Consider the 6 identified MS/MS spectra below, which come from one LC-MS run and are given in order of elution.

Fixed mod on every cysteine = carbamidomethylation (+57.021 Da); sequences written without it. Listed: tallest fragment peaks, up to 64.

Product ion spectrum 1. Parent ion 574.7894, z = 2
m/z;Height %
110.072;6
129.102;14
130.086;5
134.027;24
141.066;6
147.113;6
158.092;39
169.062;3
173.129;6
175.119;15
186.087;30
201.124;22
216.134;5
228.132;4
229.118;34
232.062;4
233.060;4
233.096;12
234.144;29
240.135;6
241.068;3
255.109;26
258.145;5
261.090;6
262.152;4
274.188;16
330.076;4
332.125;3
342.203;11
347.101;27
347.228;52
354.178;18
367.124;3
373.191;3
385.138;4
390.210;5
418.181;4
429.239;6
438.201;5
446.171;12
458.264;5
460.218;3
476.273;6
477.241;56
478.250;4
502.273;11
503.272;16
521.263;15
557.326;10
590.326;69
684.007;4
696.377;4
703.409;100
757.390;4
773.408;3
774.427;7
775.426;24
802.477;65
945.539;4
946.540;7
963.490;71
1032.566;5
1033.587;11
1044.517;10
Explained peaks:
  703.409 y6
  590.326 y5
  802.477 y7
  477.241 y4
  158.092 y1-NH3
  347.101 b3
  201.124 internal LS
  175.119 y1
  446.171 b4
  173.129 internal LS-CO
  390.210 y3
  330.076 b3-NH3
  262.152 y2
  169.062 b2-H2O
  460.218 y4-NH3
  373.191 internal CVL
Sequences that fit:
- N(deam)ACVLLSQSR - 99%
Chemical formula: C46H81N15O17S
Precursor mass error: -1.1 ppm
Bond coverage: 7 of 9

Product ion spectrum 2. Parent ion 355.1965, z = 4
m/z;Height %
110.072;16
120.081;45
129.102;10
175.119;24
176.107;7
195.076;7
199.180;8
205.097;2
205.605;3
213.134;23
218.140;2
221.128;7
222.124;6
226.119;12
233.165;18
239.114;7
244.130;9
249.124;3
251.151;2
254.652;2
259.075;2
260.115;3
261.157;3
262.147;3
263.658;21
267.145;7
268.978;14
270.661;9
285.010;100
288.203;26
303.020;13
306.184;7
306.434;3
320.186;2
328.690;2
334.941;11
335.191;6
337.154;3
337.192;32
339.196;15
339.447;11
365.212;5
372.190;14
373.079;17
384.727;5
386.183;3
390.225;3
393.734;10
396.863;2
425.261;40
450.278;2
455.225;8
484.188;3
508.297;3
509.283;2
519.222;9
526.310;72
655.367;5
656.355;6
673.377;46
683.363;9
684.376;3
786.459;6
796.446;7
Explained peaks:
  526.310 y4
  673.377 y5
  120.081 immonium F
  425.261 y3
  337.192 y5++
  288.203 y2
  175.119 y1
  213.134 y3++
  263.658 y4++
  110.072 immonium H
  339.196 parent-CH4SO++++
  372.190 b3
  226.119 b2-H2O
  339.447 parent-CH4SO++++ M+1
  393.734 y6++
  244.130 b2
  519.222 b4
  455.225 b4-CH4SO
  221.128 internal FT-CO
  176.107 y4+++
  239.114 internal TH
  786.459 y6
  656.355 y5-NH3
  655.367 y5-H2O
  384.727 y6-H2O++
  508.297 y4-H2O
  260.115 b4++
  249.124 internal FT
  386.183 internal FTH
  450.278 y7++
  251.151 internal HI
  254.652 y4-H2O++
  509.283 y4-NH3
Sequences that fit:
- DKQM(ox)LLFTHIR - 99%
Chemical formula: C63H104N18O17S
Precursor mass error: +1.5 ppm
Bond coverage: 9 of 10

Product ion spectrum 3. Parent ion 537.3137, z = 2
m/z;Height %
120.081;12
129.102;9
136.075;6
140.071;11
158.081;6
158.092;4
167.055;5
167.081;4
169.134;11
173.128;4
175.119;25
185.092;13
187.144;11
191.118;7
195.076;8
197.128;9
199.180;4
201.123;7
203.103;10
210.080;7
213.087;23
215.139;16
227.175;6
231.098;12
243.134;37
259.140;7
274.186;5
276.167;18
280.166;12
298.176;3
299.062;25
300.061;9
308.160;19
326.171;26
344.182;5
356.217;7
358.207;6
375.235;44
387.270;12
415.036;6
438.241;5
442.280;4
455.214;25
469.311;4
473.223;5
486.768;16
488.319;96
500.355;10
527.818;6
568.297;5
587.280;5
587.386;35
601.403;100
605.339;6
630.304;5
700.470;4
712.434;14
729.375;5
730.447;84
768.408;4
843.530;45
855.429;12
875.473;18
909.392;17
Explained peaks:
  601.403 y5
  488.319 y4
  730.447 y6
  843.530 y7
  375.235 y3
  243.134 internal LE
  326.171 b3-H2O
  175.119 y1
  455.214 b4-H2O
  213.087 b2-H2O
  276.167 y2
  215.139 internal TL
  712.434 y6-H2O
  231.098 b2
  187.144 internal TL-CO
  203.103 a2
  197.128 internal TL-H2O
  201.123 internal VT
  259.140 y2-NH3
  356.217 internal LEI
  227.175 internal II
  358.207 y3-NH3
  568.297 b5-H2O
  344.182 b3
  473.223 b4
  199.180 internal II-CO
  173.128 internal VT-CO
  158.092 y1-NH3
Sequences that fit:
- Q(deam)TLEIIVTR - 99%
Chemical formula: C47H84N12O16
Precursor mass error: +0.0 ppm
Bond coverage: 7 of 8

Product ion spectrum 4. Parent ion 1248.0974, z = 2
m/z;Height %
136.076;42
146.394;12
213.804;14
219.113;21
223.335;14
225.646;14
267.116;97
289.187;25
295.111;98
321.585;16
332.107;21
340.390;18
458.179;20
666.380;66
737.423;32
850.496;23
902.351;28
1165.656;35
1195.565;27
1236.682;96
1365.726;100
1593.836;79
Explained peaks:
  1365.726 y13
  295.111 b2
  267.116 a2
  1236.682 y12
  1593.836 y15
  666.380 y6
  136.076 immonium Y
  1165.656 y11
  737.423 y7
  902.351 b7
  289.187 y3
  850.496 y8
  332.107 internal SDE
  458.179 b3
Sequences that fit:
- YMYSDEIDLEADTVLATLYAAK - 90%
Chemical formula: C112H171N23O39S
Precursor mass error: -0.9 ppm
Bond coverage: 10 of 21

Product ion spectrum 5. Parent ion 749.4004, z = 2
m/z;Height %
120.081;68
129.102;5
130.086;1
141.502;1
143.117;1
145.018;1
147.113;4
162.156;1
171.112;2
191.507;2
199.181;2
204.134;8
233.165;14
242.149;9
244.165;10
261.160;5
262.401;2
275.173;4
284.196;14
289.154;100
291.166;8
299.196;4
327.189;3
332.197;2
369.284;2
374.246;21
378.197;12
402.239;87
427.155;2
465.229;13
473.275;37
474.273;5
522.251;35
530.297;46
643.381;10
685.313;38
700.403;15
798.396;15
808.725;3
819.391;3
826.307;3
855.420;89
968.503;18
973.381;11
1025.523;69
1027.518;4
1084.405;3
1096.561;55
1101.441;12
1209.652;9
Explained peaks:
  289.154 b2
  855.420 y9
  402.239 b3
  1025.523 y11
  120.081 immonium F
  1096.561 y12
  530.297 b5
  685.313 y7
  473.275 b4
  522.251 y6
  374.246 a3
  968.503 y10
  700.403 b7
  798.396 y8
  284.196 internal LGL
  465.229 y5
  378.197 y4
  643.381 b6
  1209.652 y13
  242.149 internal IAG
  204.134 y2
  291.166 y3
  261.160 a2
  129.102 y1-H2O
  147.113 y1
  171.112 internal GL
  332.197 internal FIA
  143.117 internal GL-CO
  130.086 y1-NH3
Sequences that fit:
- (ac)-VFIAGLGLYGSSSGK - 99%
Chemical formula: C69H108N16O21
Precursor mass error: -0.8 ppm
Bond coverage: 13 of 14

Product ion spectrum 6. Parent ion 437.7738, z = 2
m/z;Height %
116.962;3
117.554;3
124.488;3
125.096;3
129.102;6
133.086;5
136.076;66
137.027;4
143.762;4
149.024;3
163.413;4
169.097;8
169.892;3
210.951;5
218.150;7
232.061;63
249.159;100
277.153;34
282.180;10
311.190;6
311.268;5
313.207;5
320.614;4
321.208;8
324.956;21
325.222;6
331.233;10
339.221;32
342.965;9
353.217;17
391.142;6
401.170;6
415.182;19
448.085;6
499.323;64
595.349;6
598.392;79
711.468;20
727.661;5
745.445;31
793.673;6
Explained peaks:
  249.159 a2
  598.392 y6
  136.076 immonium Y
  499.323 y5
  277.153 b2
  711.468 y7
  353.217 internal PALA
  282.180 internal PAL
  331.233 y3
  169.097 internal PA
  218.150 y2
  129.102 y1-H2O
Sequences that fit:
- YIVPALAK - 98%
Chemical formula: C43H71N9O10
Precursor mass error: +0.8 ppm
Bond coverage: 5 of 7

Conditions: The sample was taken from Homo sapiens. Digestion was done with trypsin. Tandem mass spectra were obtained by HCD.